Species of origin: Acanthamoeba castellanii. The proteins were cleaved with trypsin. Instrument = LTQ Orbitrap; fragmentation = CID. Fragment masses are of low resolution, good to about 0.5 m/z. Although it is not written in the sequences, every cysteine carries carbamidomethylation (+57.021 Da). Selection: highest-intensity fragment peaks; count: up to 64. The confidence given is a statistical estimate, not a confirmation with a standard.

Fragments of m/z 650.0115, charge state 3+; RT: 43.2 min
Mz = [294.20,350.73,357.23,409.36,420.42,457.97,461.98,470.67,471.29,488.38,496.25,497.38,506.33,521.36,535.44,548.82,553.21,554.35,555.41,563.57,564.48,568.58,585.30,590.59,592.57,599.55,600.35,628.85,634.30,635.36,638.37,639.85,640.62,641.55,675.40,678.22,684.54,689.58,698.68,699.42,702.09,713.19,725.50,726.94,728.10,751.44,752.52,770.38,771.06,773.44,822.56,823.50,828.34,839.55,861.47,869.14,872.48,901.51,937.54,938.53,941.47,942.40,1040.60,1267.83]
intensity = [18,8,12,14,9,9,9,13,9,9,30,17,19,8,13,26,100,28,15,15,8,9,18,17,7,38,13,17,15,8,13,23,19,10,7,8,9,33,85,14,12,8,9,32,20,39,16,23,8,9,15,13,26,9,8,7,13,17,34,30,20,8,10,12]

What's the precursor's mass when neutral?
Result 1947.013 Da; calc: (m/z − 1.00728) × 3.

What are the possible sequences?
VQKPAPAFTADAVVGSDFK
Assignment confidence: 99%

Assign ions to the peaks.
553.21 [y5], 698.68 [b14(2+)], 751.44 [y7], 599.55 [b12(2+)], 937.54 [y9], 689.58 [b14-H2O(2+)], 726.94 [b15(2+)], 496.25 [y4], 554.35 [y5 13C], 770.38 [b16(2+)], 639.85 [b13-H2O(2+)], 506.33 [b10(2+) or b5-H2O], 294.20 [y2], 901.51 [b18(2+)], 628.85 [y12(2+)], 752.52 [y7 13C], 634.30 [y6-H2O], 822.56 [y8 or b8-NH3], 409.36 [y3], 470.67 [b9(2+)], 461.98 [b9-H2O(2+)], 839.55 [b8], 420.42 [b8(2+)], 713.19 [y14(2+)], 675.40 [b7-NH3]